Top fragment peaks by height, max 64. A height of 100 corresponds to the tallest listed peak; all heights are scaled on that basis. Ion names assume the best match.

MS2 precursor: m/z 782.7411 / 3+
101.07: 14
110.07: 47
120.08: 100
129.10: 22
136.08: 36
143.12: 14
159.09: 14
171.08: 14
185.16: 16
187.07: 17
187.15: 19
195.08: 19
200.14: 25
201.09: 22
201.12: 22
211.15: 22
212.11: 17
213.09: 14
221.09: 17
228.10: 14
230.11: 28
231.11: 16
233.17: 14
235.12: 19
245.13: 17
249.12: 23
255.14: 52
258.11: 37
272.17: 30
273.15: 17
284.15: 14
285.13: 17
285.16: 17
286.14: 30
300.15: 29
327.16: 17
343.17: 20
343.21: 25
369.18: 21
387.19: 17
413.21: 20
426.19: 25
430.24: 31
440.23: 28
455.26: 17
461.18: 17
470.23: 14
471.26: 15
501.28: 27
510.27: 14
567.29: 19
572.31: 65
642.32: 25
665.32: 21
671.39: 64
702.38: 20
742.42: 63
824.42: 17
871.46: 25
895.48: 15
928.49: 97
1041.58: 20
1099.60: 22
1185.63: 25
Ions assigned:
272.17 → y2 +PR
343.21 → y3 +A
430.24 → y4 +S
501.28 → y5 +A
572.31 → y6 +A
671.39 → y7 +V
742.42 → y8 +A
871.46 → y9 +E
928.49 → y10 +G
1041.58 → y11 +L
1185.63 → y13 +SG
230.11 → b2 +TQ
642.32 → b7
255.14 → y2-NH3
413.21 → y4-NH3
212.11 → b2-H2O
213.09 → b2-NH3
510.27 → b6-H2O
824.42 → b9-H2O
895.48 → b10-H2O
187.07 → int(GE)
201.09 → int(EA)
201.12 → int(LS)
258.11 → int(GEA)
300.15 → int(LGE)
101.07 → Q immonium
120.08 → F immonium
Best candidate: TQAGGLNLSAFTSGLGEAVAASAPR 0.99
Modified residues: none
Molecular formula: C100H164N30O35
Calculated mass: 2345.1975 Da
Backbone bonds with an ion: 13 of 24
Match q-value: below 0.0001

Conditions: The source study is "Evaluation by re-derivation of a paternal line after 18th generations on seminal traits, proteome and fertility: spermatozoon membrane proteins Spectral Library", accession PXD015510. Species of origin: Oryctolagus cuniculus cuniculus. Conditions of this sample: strain: paternal line R; material: spermatozoa. Cleavage enzyme: trypsin. Instrument = TripleTOF 5600.